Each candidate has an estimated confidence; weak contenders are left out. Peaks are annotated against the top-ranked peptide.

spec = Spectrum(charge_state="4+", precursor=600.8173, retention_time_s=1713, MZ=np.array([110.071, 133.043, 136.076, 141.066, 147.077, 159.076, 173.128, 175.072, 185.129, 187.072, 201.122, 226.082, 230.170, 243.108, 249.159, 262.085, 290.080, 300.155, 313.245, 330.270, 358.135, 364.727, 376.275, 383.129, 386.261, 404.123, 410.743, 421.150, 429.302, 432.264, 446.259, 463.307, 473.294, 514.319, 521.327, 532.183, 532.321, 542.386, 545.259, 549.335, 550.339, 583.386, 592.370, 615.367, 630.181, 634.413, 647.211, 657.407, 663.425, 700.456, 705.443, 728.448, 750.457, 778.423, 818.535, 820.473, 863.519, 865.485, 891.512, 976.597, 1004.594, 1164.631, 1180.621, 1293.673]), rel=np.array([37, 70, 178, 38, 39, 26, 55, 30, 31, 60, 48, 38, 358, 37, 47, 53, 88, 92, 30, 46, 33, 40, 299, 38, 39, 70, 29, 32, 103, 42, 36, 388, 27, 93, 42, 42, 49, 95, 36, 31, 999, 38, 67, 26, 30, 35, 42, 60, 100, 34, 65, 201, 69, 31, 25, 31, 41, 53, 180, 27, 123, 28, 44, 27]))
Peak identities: 376.28 y1 +K[+229.1629], 463.31 y2 +S, 550.34 y3 +S, 663.43 y4 +I, 750.46 y5 +S, 865.49 y6 +D, 187.07 b2 +AD, 300.16 b3 +L, 728.45 b5 +AK[+229.1629], 364.73 b5++, 891.51 b6 +Y, 446.26 b6++, 1004.59 b7 +I, 1164.63 b8 +C[+57.0215], 1293.67 b9 +E, 532.32 y3-H2O, 159.08 a2, 700.46 a5, 863.52 a6, 976.60 a7, 147.08 internal SS-CO, 173.13 internal SI-CO, 175.07 internal SS, 185.13 internal LA, 201.12 internal SI, 243.11 internal NQ, 262.09 internal C[+57.0215]E-CO, 290.08 internal C[+57.0215]E, 358.14 internal NQD, 404.12 internal C[+57.0215]EN, 429.30 internal AK[+229.1629], 521.33 internal K[+229.1629]Y, 532.18 internal C[+57.0215]ENQ, 542.39 internal LAK[+229.1629], 634.41 internal K[+229.1629]YI, 133.04 C(cam) immonium, 136.08 Y immonium, 230.17 tag ion
Likeliest peptide: ADLAK[+229.1629]YIC[+57.0215]ENQDSISSK[+229.1629] [99%]
Mods: a TMT 6/10/11-plex tag on K5, carbamidomethylation on C8 and a TMT 6/10/11-plex tag on K17
Chemical formula: C97[13C]8H172N24[15N]2O35S
Calculated monoisotopic mass: 2399.2408 Da
Explained intensity: 80%
Source protein: Albumin (ALB, P02768)
Protein's organism: Homo sapiens
Precursor neutral mass: 2399.240 Da

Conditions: Organism(s): Homo sapiens. Experimental condition: material: vitreous humor. Proteolytic enzyme: trypsin. MS2 spectra: HCD, acquired on Orbitrap Exploris 480.